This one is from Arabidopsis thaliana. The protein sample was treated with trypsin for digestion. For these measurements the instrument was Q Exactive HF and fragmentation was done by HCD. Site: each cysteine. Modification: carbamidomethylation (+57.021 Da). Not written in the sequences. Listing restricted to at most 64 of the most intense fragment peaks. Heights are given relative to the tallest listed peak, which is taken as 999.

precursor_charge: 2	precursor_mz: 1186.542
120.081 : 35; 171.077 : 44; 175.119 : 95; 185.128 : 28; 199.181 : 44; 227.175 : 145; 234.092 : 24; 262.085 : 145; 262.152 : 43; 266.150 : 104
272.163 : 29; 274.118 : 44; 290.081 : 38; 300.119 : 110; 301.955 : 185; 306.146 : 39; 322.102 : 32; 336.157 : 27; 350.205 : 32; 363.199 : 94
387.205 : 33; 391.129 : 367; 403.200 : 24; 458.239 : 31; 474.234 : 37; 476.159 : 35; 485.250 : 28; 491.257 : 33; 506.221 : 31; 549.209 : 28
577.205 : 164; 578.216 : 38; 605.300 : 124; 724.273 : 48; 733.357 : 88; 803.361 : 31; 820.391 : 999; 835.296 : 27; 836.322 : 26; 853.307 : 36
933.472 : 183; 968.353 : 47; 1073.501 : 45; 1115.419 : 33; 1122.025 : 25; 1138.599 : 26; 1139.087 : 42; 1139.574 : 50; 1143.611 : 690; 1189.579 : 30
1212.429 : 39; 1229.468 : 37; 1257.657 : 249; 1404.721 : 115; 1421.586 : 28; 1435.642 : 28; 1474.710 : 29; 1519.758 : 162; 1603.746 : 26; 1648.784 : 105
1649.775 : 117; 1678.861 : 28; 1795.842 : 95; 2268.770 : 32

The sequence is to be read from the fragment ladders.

Precursor at m/z 1186.542 and 2+, hence neutral mass 2371.069 Da.

y series, C-terminal end first, starting from the mass of water plus a proton (19.018):
y1 175.119: +156.101 = R
y2 262.152: +87.033 = S
y3 363.199: +101.047 = T
y4 491.257: +128.058 = Q
y5 605.300: +114.043 = N
y6 733.357: +128.057 = Q
y7 820.391: +87.034 = S
y8 933.472: +113.081 = L/I
y10 1143.611: +210.139 = a gap (could be L/I + P, in either order)
y11 1257.657: +114.046 = N
y12 1404.721: +147.064 = F
y13 1519.758: +115.037 = D
y14 1648.784: +129.026 = E
y15 1795.842: +147.058 = F
From the last y ion to the intact peptide (MH+): 576.23 = residues not identified by this step

b ladder as read from the N-terminus, with a proton (1.007) as the base:
b2 262.085: +261.078 = a gap (could be C(+57.02) + T, or M(+15.99) + N, in either order)
b3 391.129: +129.044 = E
b4 577.205: +186.076 = W
b5 724.273: +147.068 = F
b6 853.307: +129.034 = E
b7 968.353: +115.046 = D
b8 1115.419: +147.066 = F
b9 1229.468: +114.049 = N

So far the sequence reads [261.078 Da]EWFEDFN[210.139 Da]LSQNQTSR, with masses in place of the unread parts. Leu and Ile weigh the same, so both are written L.

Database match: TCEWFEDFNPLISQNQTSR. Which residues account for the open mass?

261.078 = TC[Carbamidomethyl] (calculated 261.078)
210.139 = PL (calculated 210.137)
The whole peptide comes to 2371.054 Da, against 2371.069 measured.

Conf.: good
Ions assigned:
m/z 120.081: F immonium
m/z 175.119: y1
m/z 199.181: internal-LI-CO
m/z 227.175: internal-LI
m/z 234.092: a2
m/z 262.085: b2
m/z 262.152: y2
m/z 290.081: internal-CE
m/z 363.199: y3
m/z 391.129: b3
m/z 474.234: y4-NH3
m/z 476.159: internal-CEW
m/z 491.257: y4
m/z 549.209: a4
m/z 577.205: b4
m/z 605.300: y5
m/z 724.273: b5
m/z 733.357: y6
m/z 803.361: y7-NH3
m/z 820.391: y7
m/z 835.296: b6-H2O
m/z 853.307: b6
m/z 933.472: y8
m/z 968.353: b7
m/z 1115.419: b8
m/z 1143.611: y10
m/z 1212.429: b9-NH3
m/z 1229.468: b9
m/z 1257.657: y11
m/z 1404.721: y12
m/z 1421.586: b11-H2O
m/z 1519.758: y13
m/z 1648.784: y14
m/z 1649.775: y14 iso1
m/z 1795.842: y15